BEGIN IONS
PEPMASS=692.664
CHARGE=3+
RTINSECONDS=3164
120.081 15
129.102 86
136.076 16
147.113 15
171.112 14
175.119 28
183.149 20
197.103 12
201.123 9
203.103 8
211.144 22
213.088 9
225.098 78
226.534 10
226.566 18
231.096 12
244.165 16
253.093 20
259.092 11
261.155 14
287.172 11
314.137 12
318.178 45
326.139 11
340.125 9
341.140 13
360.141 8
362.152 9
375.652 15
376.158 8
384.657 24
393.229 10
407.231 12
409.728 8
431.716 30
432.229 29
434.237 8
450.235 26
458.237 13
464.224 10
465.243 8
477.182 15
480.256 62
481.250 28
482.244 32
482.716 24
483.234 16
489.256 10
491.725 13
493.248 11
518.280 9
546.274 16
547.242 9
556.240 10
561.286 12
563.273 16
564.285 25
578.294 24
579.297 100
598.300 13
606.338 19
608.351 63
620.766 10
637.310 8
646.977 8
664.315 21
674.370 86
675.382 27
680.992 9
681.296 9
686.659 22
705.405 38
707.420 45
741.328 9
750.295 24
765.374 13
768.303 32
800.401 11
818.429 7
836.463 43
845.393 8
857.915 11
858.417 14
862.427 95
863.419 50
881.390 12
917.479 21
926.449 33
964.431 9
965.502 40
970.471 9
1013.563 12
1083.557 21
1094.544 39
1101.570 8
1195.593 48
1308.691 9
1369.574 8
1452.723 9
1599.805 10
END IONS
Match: HSHDFGSITEEEVKSFAR, very high
Modifications: none | Theoretical neutral mass: 2074.9708 Da | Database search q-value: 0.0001 | From protein: Galactose-1-phosphate uridylyltransferase (Ferpe_0462, H9UAQ8) | Position in protein: 239-256 | Taxon: Fervidobacterium pennivorans | Precursor neutral mass: 2074.970 Da | Stretches of unproven order: F16-A17
Fragment assignments: 120.081 imm F, 175.119 y1+, 197.103 a2+, 225.098 b2+, 340.125 int SHD, 341.140 b6++, 360.141 int TEE, 362.152 b3+, 375.652 b7-H2O++, 384.657 b7++, 393.229 y3+, 409.728 y7-H2O++, 434.237 int KSFA, 477.182 b4+, 480.256 y4+, 482.716 b9-H2O++, 491.725 b9++, 547.242 b10-H2O++, 556.240 b10++, 598.300 y10++, 608.351 y5+, 620.766 b11++, 646.977 y17+++, 686.659 precursor-H2O+++, 707.420 y6+, 750.295 b7-H2O+, 768.303 b7+, 800.401 y14++, 836.463 y7+, 857.915 y15++, 858.417 y15++ 13C, 881.390 b8+, 926.449 y16++, 964.431 b9-H2O+, 965.502 y8+, 1094.544 y9+, 1195.593 y10+, 1308.691 y11+, 1369.574 b12+, 1452.723 y13+, 1599.805 y14+

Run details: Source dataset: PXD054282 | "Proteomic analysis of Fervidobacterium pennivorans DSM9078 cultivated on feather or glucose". Taxonomy: Fervidobacterium pennivorans DSM 9078. Sample details: strain: DSM 9078; genome: CP003260. The protease here was trypsin. The instrument was Orbitrap Exploris 480.